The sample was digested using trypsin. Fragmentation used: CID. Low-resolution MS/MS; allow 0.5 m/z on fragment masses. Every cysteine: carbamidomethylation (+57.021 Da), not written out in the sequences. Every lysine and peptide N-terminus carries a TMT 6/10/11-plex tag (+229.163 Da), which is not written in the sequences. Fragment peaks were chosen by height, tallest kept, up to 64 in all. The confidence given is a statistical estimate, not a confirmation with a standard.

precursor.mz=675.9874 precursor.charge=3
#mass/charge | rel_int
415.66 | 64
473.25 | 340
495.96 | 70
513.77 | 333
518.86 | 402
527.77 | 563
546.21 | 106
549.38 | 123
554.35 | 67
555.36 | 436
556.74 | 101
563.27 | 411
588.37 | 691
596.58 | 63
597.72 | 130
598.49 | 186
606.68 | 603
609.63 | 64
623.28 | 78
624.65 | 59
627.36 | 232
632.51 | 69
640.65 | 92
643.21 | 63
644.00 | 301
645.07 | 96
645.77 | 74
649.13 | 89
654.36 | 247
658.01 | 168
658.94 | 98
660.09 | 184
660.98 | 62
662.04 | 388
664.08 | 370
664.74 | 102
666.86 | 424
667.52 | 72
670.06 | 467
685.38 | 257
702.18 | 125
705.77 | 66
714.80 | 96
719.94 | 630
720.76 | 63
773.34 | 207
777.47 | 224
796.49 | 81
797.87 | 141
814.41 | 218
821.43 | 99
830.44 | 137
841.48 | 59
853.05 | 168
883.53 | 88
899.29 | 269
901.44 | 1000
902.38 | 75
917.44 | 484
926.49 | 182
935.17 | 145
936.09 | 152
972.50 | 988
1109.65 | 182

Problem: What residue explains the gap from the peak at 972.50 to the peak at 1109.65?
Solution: A difference of 137.15 is observed; it matches histidine (H), residue mass 137.06.

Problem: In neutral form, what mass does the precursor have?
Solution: Take the m/z, subtract 1.00728, multiply what remains by 3, and you get 2024.940 Da.

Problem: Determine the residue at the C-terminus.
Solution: Arginine, written R.

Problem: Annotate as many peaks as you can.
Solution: 415.66 [b7(2+)], 473.25 [b3], 518.86 [y14(3+) or b9-H2O(2+)], 527.77 [b9(2+)], 554.35 [b10-H2O(2+)], 555.36 [y9(2+)], 563.27 [b10(2+)], 588.37 [b4], 606.68 [b11(2+)], 627.36 [y11(2+) or b5-H2O], 667.52 [y5-H2O], 670.06 [prec-H2O(3+)], 685.38 [y5], 705.77 [b13-H2O(2+)], 714.80 [b13(2+)], 719.94 [y13(2+)], 773.34 [b6], 777.47 [y14(2+)], 796.49 [b14(2+) or y6-H2O], 814.41 [y6], 830.44 [b7], 853.05 [b15(2+)], 901.44 [y7], 902.38 [y7+i], 917.44 [b8], 926.49 [b16(2+)], 972.50 [y8], 1109.65 [y9]

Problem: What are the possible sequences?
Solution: {"GADDGQGSHASESYLFR": "high"}

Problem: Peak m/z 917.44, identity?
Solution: The peak at m/z 917.44 is assigned to b8, which represents the first 8 residues (GADDGQGS), charge 1+.

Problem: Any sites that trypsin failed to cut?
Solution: Zero.

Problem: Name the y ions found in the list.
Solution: y5, y6, y7, y8, y9, y13 and y14.